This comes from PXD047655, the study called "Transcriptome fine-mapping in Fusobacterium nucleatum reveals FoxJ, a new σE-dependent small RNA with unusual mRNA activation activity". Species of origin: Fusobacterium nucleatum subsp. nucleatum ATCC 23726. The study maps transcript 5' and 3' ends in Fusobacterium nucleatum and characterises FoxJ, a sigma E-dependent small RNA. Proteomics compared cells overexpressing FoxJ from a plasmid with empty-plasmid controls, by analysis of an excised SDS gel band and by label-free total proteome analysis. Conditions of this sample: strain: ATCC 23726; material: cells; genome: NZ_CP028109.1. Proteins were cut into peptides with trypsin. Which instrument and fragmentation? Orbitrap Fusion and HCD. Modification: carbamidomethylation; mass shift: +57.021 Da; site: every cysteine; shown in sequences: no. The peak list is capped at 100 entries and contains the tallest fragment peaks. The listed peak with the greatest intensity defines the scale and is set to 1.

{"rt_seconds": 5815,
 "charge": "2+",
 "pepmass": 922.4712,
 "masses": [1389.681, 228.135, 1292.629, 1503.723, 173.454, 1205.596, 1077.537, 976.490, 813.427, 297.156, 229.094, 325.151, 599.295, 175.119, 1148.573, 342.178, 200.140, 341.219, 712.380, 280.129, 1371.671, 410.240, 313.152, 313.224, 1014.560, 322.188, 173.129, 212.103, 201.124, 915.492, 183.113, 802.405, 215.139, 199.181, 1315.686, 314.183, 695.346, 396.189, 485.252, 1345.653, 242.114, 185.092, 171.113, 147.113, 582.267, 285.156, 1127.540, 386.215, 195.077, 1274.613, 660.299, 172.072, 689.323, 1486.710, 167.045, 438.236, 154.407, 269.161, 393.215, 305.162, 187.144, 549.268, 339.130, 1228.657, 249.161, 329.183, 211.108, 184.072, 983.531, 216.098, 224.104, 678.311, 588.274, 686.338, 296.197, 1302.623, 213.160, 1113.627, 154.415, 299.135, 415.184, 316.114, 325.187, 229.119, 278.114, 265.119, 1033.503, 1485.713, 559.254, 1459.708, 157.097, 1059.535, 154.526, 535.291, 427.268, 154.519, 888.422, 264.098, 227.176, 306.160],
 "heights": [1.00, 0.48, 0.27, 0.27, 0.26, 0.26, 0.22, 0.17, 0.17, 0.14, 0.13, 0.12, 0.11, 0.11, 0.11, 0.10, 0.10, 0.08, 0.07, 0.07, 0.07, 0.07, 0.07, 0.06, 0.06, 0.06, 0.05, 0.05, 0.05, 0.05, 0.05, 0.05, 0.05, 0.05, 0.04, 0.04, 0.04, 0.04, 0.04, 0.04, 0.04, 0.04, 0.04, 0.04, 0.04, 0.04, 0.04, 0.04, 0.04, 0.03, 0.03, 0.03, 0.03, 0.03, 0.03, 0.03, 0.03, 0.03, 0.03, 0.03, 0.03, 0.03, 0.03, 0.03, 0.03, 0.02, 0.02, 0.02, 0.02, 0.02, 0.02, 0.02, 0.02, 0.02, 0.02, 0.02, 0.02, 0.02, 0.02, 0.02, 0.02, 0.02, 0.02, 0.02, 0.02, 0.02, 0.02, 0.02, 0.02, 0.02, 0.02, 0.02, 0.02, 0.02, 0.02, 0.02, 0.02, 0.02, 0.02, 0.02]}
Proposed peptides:
  GGIINPSGATYTINYFR - 99%
Calculated monoisotopic mass: 1842.9264 Da
Bond coverage: 14 of 16
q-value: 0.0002
From protein: Uncharacterized protein (HMPREF0397_1480, D5RE45)
Position in protein: 83-99
Observed mass: 1842.928 Da
Peak assignments: 157.097 = int PS-CO, 171.113 = int GI, 175.119 = y1, 185.092 = int PS, 187.144 = int TI-CO, 199.181 = int II-CO, 200.140 = a3, 212.103 = int NP, 215.139 = int TI, 216.098 = int SGA, 224.104 = int PSG-H2O, 227.176 = int II, 228.135 = b3, 242.114 = int PSG, 265.119 = int TY, 278.114 = int NY, 299.135 = int NPS, 305.162 = y2-NH3, 313.152 = int PSGA, 313.224 = a4, 322.188 = y2, 325.187 = int INP, 329.183 = int TIN, 341.219 = b4, 438.236 = b5-NH3, 485.252 = y3, 535.291 = b6-NH3, 582.267 = y4-NH3, 599.295 = y4, 686.338 = y12-H2O²⁺, 695.346 = y12²⁺, 712.380 = y5, 813.427 = y6, 976.490 = y7, 1059.535 = y8-H2O, 1077.537 = y8, 1148.573 = y9, 1205.596 = y10, 1274.613 = y11-H2O, 1292.629 = y11, 1371.671 = y12-H2O, 1389.681 = y12, 1485.713 = y13-H2O, 1486.710 = y13-NH3, 1503.723 = y13